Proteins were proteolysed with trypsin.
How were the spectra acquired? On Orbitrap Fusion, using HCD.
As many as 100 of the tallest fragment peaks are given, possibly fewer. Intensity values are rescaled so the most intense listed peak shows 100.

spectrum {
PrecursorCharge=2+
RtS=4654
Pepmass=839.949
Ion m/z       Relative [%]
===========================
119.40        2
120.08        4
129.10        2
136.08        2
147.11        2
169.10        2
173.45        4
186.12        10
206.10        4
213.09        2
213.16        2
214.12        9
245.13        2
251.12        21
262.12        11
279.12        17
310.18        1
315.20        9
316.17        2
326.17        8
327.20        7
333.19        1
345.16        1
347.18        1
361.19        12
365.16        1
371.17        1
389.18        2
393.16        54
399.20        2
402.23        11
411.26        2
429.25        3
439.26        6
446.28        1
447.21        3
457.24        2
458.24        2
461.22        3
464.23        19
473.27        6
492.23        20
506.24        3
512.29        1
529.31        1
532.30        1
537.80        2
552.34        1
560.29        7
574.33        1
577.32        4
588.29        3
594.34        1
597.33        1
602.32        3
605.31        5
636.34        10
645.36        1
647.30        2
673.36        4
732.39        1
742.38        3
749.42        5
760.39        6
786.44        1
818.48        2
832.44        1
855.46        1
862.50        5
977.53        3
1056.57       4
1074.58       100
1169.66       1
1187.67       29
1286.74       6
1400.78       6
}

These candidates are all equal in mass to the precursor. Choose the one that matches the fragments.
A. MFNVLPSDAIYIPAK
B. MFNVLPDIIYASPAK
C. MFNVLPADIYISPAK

Answer: B, MFNVLPDIIYASPAK. Matches (b and y ions) = 13 for A, 18 for B and 14 for C.

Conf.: confident, 99%
Peak identities:
| m/z | ion |
|---|---|
| 120.08 | imm F |
| 129.10 | y1-H2O |
| 136.08 | imm Y |
| 147.11 | y1 |
| 169.10 | int. PA |
| 186.12 | int. NV-CO |
| 213.09 | int. PD |
| 213.16 | int. VL |
| 214.12 | int. NV |
| 251.12 | a2 |
| 262.12 | int. FN |
| 279.12 | b2 |
| 315.20 | y3 |
| 326.17 | int. LPD |
| 327.20 | int. NVL |
| 361.19 | int. FNV |
| 365.16 | a3 |
| 393.16 | b3 |
| 402.23 | y4 |
| 439.26 | int. LPDI |
| 464.23 | a4 |
| 473.27 | y5 |
| 492.23 | b4 |
| 537.80 | y10++ |
| 577.32 | a5 |
| 588.29 | b5-NH3 |
| 594.34 | y11++ |
| 602.32 | int. PDIIY |
| 605.31 | b5 |
| 636.34 | y6 |
| 673.36 | int. PDIIYA |
| 732.39 | y7-NH3 |
| 749.42 | y7 |
| 862.50 | y8 |
| 977.53 | y9 |
| 1056.57 | y10-H2O |
| 1074.58 | y10 |
| 1169.66 | y11-H2O |
| 1187.67 | y11 |
| 1286.74 | y12 |
| 1400.78 | y13 |